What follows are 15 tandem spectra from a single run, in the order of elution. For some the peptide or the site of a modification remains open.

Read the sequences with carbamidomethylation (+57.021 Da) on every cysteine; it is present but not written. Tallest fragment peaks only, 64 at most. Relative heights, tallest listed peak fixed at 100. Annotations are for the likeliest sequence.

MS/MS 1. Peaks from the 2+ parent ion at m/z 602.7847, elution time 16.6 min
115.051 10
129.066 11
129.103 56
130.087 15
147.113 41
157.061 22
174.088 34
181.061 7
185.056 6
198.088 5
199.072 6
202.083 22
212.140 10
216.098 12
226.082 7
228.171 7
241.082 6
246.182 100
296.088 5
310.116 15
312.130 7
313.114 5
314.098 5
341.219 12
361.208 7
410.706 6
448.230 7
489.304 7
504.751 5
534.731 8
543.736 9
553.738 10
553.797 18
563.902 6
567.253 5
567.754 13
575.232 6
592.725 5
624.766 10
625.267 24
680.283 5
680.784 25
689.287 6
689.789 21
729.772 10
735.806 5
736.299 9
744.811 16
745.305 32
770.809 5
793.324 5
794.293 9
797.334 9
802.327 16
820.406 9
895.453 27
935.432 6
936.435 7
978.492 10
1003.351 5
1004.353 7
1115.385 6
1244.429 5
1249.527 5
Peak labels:
147.113: y1
341.219: y3
895.453: y9
448.230: y9²⁺
310.116: b2
129.103: y1-H2O
130.087: y1-NH3
978.492: y10-H3PO4
212.140: b2-H3PO4
553.797: parent-H3PO4²⁺
Call: KT(+79.97)PPSSGEPPK
How sure: 60%

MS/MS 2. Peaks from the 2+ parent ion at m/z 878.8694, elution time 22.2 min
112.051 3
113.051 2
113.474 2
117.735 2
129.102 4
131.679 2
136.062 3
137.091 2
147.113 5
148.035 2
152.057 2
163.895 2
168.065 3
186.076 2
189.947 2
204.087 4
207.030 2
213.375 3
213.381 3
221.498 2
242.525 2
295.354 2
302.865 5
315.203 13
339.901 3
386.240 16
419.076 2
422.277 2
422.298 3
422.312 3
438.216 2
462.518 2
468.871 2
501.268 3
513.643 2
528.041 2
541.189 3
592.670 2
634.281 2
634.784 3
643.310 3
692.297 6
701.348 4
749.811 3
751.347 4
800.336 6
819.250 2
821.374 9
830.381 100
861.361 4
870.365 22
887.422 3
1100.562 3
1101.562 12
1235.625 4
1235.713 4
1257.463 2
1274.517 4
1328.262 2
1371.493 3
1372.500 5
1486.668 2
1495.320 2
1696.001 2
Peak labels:
147.113: y1
315.203: y3
386.240: y4
501.268: y5
701.348: y7
1100.562: y11
1371.493: b13
129.102: y1-H2O
1372.500: b13 iso1
Call: AS(+79.97)TDN(+0.98)SPSSKAEDAPAK
How sure: 35%
Next best: ASTDNS(+79.97)PSSKAEDAPAK with an M+1 precursor (30%)

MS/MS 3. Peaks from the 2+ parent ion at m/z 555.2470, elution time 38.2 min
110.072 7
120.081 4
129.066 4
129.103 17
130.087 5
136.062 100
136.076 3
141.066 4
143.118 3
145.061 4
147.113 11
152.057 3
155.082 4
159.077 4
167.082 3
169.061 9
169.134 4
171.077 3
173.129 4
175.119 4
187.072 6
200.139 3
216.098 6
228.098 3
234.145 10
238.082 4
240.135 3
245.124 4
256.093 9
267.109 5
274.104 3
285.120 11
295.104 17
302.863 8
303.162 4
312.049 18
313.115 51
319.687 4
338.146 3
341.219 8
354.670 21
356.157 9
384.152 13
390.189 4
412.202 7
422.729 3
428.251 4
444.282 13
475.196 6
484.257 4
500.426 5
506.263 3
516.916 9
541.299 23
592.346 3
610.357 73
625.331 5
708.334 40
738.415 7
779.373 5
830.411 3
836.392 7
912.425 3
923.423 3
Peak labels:
147.113: y1
234.145: y2
444.282: y4
708.334: y6
354.670: y6²⁺
779.373: y7
390.189: y7²⁺
836.392: y8
923.423: y9
187.072: b2
274.104: b3
129.103: y1-H2O
130.087: y1-NH3
610.357: y6-H3PO4
738.415: y8-H3PO4
169.061: b2-H2O
256.093: b3-H2O
313.115: b4-H2O
384.152: b5-H2O
159.077: a2
506.263: parent-H3PO4²⁺
129.066: internal-GA
145.061: internal-GS
216.098: internal-SGA
475.196: internal-PS(+79.97)PL
Call: EGSGAPS(+79.97)PLSK
How sure: 99%
Calculated mass: 1108.4802 Da
Precursor error: -0.7 ppm
Matched intensity: 51%
Species: Homo sapiens

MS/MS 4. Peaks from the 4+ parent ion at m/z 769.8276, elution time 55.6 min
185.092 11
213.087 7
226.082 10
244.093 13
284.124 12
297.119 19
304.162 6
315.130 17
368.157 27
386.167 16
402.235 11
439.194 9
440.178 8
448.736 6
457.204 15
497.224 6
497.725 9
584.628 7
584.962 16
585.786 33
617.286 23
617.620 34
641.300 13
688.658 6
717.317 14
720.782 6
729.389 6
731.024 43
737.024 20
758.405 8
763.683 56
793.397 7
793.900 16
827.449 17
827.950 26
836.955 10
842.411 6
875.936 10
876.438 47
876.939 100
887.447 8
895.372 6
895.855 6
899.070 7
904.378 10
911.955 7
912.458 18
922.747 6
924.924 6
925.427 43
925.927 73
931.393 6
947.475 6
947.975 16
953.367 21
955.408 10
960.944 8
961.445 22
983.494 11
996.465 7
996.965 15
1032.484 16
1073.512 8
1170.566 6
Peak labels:
402.235: y4
758.405: y7
887.447: y8
1073.512: y10
1170.566: y11
585.786: y11²⁺
931.393: y27³⁺
213.087: b2
284.124: b3
953.367: b19²⁺
641.300: y13-NH3²⁺
904.378: b19-H3PO4²⁺
185.092: a2
Call: DPADAS(+79.97)EAHESSSRGEAGAPGEEDIQGPTK with an M+1 precursor
How sure: 20%
Next best: DPADASEAHES(+79.97)SSRGEAGAPGEEDIQGPTK with an M+1 precursor (15%); DPADASEAHESS(+79.97)SRGEAGAPGEEDIQGPTK with an M+1 precursor (10%); DPADASEAHESSS(+79.97)RGEAGAPGEEDIQGPTK with an M+1 precursor (10%)
Too few site-determining ions to place the modification firmly.

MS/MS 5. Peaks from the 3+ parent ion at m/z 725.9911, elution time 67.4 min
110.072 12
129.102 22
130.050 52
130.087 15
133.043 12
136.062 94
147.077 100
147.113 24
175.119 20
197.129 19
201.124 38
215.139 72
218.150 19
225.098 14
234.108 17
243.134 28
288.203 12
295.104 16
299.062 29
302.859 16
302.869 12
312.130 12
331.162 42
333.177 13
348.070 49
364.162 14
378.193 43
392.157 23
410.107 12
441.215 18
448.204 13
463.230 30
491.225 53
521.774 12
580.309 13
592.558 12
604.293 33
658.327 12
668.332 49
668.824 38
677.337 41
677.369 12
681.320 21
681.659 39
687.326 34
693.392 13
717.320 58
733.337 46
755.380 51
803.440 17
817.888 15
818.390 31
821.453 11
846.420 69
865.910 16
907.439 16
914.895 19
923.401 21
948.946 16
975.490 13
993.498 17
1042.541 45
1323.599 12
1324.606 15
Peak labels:
147.077: y1
234.108: y2
331.162: y3
658.327: y6
755.380: y7
378.193: y7²⁺
243.134: b2
580.309: b5
693.392: b6
821.453: b7
993.498: b9
923.401: b16²⁺
130.050: y1-NH3
463.230: y9-H3PO4²⁺
803.440: b7-H2O
975.490: b9-H2O
1323.599: b12-H3PO4
914.895: b16-NH3²⁺
215.139: a2
110.072: imm. H
133.043: imm. C(cam)
1324.606: b12-H3PO4 iso1
Call: EILSHLQGDCTS(+79.97)PGRNPSQ
How sure: 85%
Next best: EILSHLQGDCT(+79.97)SPGRNPSQ (10%)
Too few site-determining ions to place the modification firmly.
Calculated mass: 2174.9416 Da
Precursor error: +4.5 ppm
Matched intensity: 35%
Species: Homo sapiens

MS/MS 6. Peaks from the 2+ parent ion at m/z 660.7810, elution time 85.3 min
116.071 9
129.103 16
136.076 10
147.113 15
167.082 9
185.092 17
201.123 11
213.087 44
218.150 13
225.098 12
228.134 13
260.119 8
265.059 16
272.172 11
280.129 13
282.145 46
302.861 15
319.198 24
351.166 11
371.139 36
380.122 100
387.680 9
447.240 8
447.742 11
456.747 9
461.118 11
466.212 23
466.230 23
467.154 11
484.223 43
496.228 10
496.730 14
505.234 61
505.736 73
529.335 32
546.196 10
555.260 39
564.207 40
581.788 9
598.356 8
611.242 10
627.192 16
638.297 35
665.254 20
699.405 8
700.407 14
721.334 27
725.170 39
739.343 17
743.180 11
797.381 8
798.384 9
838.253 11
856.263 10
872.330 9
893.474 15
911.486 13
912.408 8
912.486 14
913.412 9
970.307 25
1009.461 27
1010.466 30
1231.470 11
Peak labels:
116.071: y1
380.122: y3
467.154: y4
564.207: y5
185.092: y2-H3PO4
265.059: y2-H2O
282.145: y3-H3PO4
466.230: y5-H3PO4
546.196: y5-H2O
739.343: b8-H2O
Call: MGPSSSPIPSPS(+79.97)P
How sure: 90%
Calculated mass: 1319.5469 Da
Precursor error: +0.4 ppm
Matched intensity: 22%
Species: Homo sapiens

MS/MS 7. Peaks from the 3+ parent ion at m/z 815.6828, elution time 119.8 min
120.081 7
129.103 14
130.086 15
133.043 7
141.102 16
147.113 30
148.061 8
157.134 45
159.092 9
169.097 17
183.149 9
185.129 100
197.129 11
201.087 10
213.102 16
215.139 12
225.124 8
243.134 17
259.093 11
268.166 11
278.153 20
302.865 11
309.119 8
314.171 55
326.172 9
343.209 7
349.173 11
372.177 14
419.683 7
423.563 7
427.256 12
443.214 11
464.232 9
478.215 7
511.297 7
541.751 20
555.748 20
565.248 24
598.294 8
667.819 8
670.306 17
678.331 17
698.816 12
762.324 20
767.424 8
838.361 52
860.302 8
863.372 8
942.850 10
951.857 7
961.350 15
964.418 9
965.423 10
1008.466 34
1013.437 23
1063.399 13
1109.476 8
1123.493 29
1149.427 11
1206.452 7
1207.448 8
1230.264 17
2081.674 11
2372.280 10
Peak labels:
147.113: y1
349.173: y3
478.215: y4
565.248: y5
678.331: y6
838.361: y7
419.683: y7²⁺
1008.466: y9
1123.493: y10
169.097: b2
268.166: b3
129.103: y1-H2O
130.086: y1-NH3
1013.437: b11-H3PO4
141.102: a2
326.172: internal-PLD
133.043: imm. C(cam)
Call: APVSVSCGGES(+79.97)PLDGICLSESDK with an M+1 precursor
How sure: 60%
Next best: APVSVS(+79.97)CGGESPLDGICLSESDK with an M+1 precursor (20%); APVS(+79.97)VSCGGESPLDGICLSESDK with an M+1 precursor (15%)
Too few site-determining ions to place the modification firmly.
Species: Homo sapiens

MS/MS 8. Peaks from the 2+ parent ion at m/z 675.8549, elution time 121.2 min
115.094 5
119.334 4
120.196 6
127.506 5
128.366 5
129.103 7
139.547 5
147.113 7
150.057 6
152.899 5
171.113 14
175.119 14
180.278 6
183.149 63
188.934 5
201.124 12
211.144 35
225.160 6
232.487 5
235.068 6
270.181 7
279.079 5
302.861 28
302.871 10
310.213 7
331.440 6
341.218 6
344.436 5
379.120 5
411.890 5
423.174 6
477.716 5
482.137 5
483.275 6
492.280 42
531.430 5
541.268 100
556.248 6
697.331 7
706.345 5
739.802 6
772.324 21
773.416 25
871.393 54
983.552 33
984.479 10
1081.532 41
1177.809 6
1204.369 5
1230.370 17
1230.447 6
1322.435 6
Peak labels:
175.119: y1
556.248: y4
772.324: y6
871.393: y7
984.479: y8
1081.532: y9
541.268: y9²⁺
171.113: b2
270.181: b3
773.416: y7-H3PO4
983.552: y9-H3PO4
492.280: y9-H3PO4²⁺
183.149: internal-PI-CO
201.124: internal-VT
211.144: internal-PI
310.213: internal-VPI
Call: LGVPIVTDS(+79.97)TLR
How sure: 75%
Next best: LGVPIVTDST(+79.97)LR (20%)
Too few site-determining ions to place the modification firmly.
Species: Homo sapiens

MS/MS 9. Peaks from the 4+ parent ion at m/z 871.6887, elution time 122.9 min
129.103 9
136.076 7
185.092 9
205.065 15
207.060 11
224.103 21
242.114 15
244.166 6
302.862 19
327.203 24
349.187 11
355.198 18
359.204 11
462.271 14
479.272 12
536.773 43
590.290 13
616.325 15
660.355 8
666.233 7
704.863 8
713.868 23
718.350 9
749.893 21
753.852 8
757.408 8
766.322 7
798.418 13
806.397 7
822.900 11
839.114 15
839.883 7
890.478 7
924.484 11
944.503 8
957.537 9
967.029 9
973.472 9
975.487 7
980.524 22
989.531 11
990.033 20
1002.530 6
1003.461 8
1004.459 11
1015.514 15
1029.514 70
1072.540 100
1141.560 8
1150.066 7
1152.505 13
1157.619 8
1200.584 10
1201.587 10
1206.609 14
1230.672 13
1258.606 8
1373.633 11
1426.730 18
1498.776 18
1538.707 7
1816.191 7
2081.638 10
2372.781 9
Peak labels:
359.204: y3
590.290: y6
718.350: y7
975.487: y10
1072.540: y11
536.773: y11²⁺
1426.730: y15
713.868: y15²⁺
944.503: y20²⁺
1029.514: b20²⁺
1150.066: b23²⁺
1206.609: b24²⁺
704.863: y15-H2O²⁺
1498.776: b15-H3PO4
749.893: b15-H3PO4²⁺
798.418: b16-H3PO4²⁺
980.524: b20-H3PO4²⁺
1141.560: b23-NH3²⁺
1157.619: b24-H3PO4²⁺
185.092: internal-SP
224.103: internal-GSP-H2O
242.114: internal-GSP
349.187: internal-PPPG
355.198: internal-GLPS
462.271: internal-PPPGL
Call: RLN(+0.98)NLS(+79.97)PAPHLASGSPPPGLPSGLPSGLQSGSPSR
How sure: 45%
Next best: RLNN(+0.98)LS(+79.97)PAPHLASGSPPPGLPSGLPSGLQSGSPSR (45%)
Species: Homo sapiens

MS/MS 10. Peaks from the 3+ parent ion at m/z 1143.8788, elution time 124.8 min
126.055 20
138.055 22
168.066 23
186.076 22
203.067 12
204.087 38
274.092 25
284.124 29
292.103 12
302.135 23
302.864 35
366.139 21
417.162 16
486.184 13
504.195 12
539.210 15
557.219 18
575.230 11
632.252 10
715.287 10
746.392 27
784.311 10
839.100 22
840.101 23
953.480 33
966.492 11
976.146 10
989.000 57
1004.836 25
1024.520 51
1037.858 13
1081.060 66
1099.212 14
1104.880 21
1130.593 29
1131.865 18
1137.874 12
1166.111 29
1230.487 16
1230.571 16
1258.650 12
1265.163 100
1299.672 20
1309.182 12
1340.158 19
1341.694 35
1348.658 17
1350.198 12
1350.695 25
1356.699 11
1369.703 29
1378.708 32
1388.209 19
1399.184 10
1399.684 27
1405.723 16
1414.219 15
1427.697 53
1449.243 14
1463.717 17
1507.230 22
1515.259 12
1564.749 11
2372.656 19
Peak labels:
746.392: y18²⁺
953.480: y22²⁺
989.000: y23²⁺
1024.520: y24²⁺
1081.060: y25²⁺
1130.593: y26²⁺
1166.111: y27²⁺
1265.163: y29²⁺
1348.658: y30²⁺
1399.184: y31²⁺
1427.697: y32²⁺
203.067: b2
302.135: b3
417.162: b4
504.195: b5
575.230: b6
632.252: b7
1299.672: y30-H3PO4²⁺
1340.158: y30-NH3²⁺
1350.198: y31-H3PO4²⁺
1378.708: y32-H3PO4²⁺
1414.219: y33-H3PO4²⁺
1515.259: y35-H3PO4²⁺
284.124: b3-H2O
486.184: b5-H2O
557.219: b6-H2O
715.287: b8-H2O
1137.874: parent-NH3³⁺
1350.695: y31-H3PO4²⁺ iso1
1399.684: y31²⁺ iso1
Call: DSVDSAGTS(+79.97)PTAVLAAGEEVGAGGGPGGGRPGAGTPLR with an M+1 precursor
How sure: 90%
Calculated mass: 3427.6005 Da
Matched intensity: 55%
Species: Homo sapiens

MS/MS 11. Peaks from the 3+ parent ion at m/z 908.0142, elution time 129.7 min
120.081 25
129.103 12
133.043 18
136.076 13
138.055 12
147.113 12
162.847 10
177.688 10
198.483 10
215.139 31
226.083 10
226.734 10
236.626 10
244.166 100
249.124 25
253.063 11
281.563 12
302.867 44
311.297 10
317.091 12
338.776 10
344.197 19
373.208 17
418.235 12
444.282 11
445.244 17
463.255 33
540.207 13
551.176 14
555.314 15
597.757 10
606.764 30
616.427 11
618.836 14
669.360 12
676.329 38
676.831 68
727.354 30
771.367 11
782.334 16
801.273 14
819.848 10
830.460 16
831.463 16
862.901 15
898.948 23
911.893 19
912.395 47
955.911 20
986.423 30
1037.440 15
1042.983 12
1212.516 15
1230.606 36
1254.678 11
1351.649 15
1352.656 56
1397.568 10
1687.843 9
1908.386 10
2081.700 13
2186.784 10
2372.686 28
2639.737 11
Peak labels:
147.113: y1
373.208: y3
540.207: y4
782.334: y6
986.423: y8
1212.516: y10
606.764: y10²⁺
551.176: b5
801.273: b7
129.103: y1-H2O
555.314: y5-H3PO4
597.757: y10-H2O²⁺
819.848: y14-H3PO4²⁺
911.893: y16-H3PO4²⁺
317.091: b3-H2O
120.081: imm. F
133.043: imm. C(cam)
136.076: imm. Y
912.395: y16-H3PO4²⁺ iso1
Call: SSCSEYSPSIES(+79.97)DPEGFEIS(+79.97)PEK with an M+1 precursor
How sure: 80%
Next best: SSCSEYSPS(+79.97)IESDPEGFEIS(+79.97)PEK with an M+1 precursor (10%)
Too few site-determining ions to place the modification firmly.
Species: Homo sapiens

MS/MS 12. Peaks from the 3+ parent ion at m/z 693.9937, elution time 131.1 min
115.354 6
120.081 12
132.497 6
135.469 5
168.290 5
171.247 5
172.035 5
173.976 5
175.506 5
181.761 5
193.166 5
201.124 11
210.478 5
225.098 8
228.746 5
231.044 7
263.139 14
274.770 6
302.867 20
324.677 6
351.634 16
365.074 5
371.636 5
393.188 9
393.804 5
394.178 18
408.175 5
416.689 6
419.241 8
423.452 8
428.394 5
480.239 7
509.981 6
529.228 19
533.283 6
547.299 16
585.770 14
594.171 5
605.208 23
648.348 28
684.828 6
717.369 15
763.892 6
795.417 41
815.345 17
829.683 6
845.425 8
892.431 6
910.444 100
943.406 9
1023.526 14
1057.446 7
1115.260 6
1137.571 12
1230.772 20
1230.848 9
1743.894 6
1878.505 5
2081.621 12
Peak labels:
263.139: y2
419.241: y3
547.299: y4
648.348: y5
324.677: y5²⁺
795.417: y6
910.444: y7
1023.526: y8
1137.571: y9
225.098: b2
605.208: b6
351.634: b7²⁺
815.345: b8
408.175: b8²⁺
943.406: b9
1057.446: b10
529.228: b10²⁺
585.770: b11²⁺
892.431: y7-H2O
393.188: b4-H3PO4
717.369: b8-H3PO4
845.425: b9-H3PO4
480.239: b10-H3PO4²⁺
533.283: internal-FTQR
120.081: imm. F
Call: SHS(+79.97)VGGPLQNIDFTQRPF
How sure: 95%
Calculated mass: 2078.9575 Da
Precursor error: +0.8 ppm
Matched intensity: 63%
Species: Homo sapiens

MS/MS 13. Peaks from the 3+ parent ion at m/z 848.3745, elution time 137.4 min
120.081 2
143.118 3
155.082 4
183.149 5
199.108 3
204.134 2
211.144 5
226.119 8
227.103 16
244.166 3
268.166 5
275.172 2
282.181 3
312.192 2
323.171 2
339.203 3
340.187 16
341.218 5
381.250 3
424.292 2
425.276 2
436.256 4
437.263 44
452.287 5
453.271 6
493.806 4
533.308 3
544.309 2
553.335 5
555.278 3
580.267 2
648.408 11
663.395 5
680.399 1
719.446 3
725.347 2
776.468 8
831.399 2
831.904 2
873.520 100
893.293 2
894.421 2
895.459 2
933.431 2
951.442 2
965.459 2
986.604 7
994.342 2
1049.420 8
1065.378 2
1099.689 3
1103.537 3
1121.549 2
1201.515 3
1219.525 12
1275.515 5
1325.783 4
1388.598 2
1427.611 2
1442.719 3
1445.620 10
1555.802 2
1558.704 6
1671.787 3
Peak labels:
204.134: y2
275.172: y3
544.309: y6
211.144: b2
268.166: b3
894.421: b9
965.459: b10
183.149: a2
120.081: imm. F
Call: PIGPDDAIDALSSDFTCGS(+79.97)PTAAGK
How sure: 60%
Next best: PIGPDDAIDALSSDFT(+79.97)CGSPTAAGK (10%); PIGPDDAIDALS(+79.97)SDFTCGSPTAAGK (5%)
Too few site-determining ions to place the modification firmly.

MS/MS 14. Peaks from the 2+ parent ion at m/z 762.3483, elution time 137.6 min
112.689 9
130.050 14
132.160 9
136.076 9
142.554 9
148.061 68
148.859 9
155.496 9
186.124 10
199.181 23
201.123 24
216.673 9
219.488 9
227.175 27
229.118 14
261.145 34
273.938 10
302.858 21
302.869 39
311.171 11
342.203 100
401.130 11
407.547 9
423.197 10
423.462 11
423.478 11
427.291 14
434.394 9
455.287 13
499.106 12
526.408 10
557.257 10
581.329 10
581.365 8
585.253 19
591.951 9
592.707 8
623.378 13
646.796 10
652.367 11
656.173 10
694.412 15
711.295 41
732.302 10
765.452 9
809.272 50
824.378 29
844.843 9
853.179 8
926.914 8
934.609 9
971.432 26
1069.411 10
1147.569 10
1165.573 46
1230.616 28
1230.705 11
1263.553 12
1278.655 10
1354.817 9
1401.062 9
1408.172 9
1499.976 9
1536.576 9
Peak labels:
148.061: y1
261.145: y2
1069.411: y10
227.175: b2
342.203: b3
455.287: b4
623.378: b6
694.412: b7
765.452: b8
1263.553: b12
130.050: y1-H2O
732.302: y7-H3PO4
971.432: y10-H3PO4
1165.573: b12-H3PO4
1278.655: b13-H3PO4
199.181: a2
427.291: a4
201.123: internal-LD-CO
229.118: internal-LD
311.171: internal-PAAA
499.106: internal-SS(+79.97)ED
Call: LLDLPAAASS(+79.97)EDIE
How sure: 50%
Next best: LLDLPAAAS(+79.97)SEDIE (50%)
Too few site-determining ions to place the modification firmly.
Species: Homo sapiens

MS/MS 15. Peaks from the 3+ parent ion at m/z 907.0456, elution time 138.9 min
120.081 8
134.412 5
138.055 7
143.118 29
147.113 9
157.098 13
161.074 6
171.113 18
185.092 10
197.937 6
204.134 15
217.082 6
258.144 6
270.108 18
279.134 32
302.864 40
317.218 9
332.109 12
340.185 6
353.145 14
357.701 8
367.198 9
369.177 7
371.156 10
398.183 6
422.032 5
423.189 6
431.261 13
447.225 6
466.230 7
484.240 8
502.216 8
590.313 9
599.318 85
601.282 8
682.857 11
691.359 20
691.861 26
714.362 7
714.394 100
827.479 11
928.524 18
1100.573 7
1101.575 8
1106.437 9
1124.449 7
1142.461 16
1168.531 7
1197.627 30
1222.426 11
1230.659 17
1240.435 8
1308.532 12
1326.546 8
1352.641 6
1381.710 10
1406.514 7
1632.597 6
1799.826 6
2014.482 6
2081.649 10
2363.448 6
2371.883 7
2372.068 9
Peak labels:
147.113: y1
204.134: y2
317.218: y3
431.261: y4
714.394: y6
357.701: y6²⁺
827.479: y7
928.524: y8
1100.573: y10
1197.627: y11
599.318: y11²⁺
1381.710: y13
691.359: y13²⁺
171.113: b2
258.144: b3
502.216: b5
601.282: b6
590.313: y11-H2O²⁺
369.177: b4-H2O
1240.435: b13-H3PO4
143.118: a2
157.098: internal-SP-CO
185.092: internal-SP
217.082: internal-SE
270.108: internal-PGD
332.109: internal-SED
371.156: internal-PGDT
398.183: internal-PWN
484.240: internal-PGDTL
691.861: y13²⁺ iso1
1101.575: y10 iso1
Call: AVSEDVS(+79.97)N(+0.98)GS(+79.97)SGSPSPGDTLPWNLGK
How sure: 90%
Calculated mass: 2718.1099 Da
Precursor error: +1.9 ppm
Matched intensity: 63%

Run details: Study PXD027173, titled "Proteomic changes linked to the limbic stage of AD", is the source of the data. This one is from Homo sapiens. Cryostat sections lysed in SDS/DTT, alkylated, ethanol precipitated; lysines chemically acetylated with NAS-d3 for global/acetylome, or Fe(III)-IMAC phosphopeptide enrichment; tryptic digestion; nanoLC C18 on Q Exactive HF-X, top20 or top15 DDA. Recorded for this sample: material: brain tissue, entorhinal cortex; clinical group: Alzheimer's disease (Braak stage III-IV); extract: Fe(III)-IMAC phosphopeptide enrichment. Cleavage enzyme: trypsin. Fragmentation | HCD.